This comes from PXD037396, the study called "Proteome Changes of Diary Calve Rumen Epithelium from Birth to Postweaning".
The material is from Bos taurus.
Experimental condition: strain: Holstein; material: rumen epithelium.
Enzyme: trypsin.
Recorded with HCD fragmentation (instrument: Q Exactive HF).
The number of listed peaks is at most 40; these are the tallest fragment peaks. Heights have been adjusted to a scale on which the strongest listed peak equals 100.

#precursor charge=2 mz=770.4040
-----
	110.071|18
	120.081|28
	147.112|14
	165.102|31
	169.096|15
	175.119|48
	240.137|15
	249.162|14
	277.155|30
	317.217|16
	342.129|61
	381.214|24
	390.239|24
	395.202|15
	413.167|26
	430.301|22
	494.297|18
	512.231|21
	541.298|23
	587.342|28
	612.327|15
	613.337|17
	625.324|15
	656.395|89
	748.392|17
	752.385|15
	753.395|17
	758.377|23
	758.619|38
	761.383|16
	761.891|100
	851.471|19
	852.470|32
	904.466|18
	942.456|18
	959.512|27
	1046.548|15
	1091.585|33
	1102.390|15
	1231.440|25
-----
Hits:
1. RINQTYQLQYGR (good)
Modified residues: none; Calculated mass: 1538.7954 Da; Mass error: -1.3 ppm; Share of listed intensity explained: 19%; Bonds covered: 4 of 11; Protein match: Annexin A4 (ANXA4, P13214); Location: 123-134; Taxon: Bos taurus; Stretches of unproven order: R1-T5, Y6-Q7, L8-Q9, Y10-G11
Fragment matches: 175.119 = y1, 395.202 = y3, 613.337 = b5, 761.891 = parent-NH3^2+, 904.466 = b7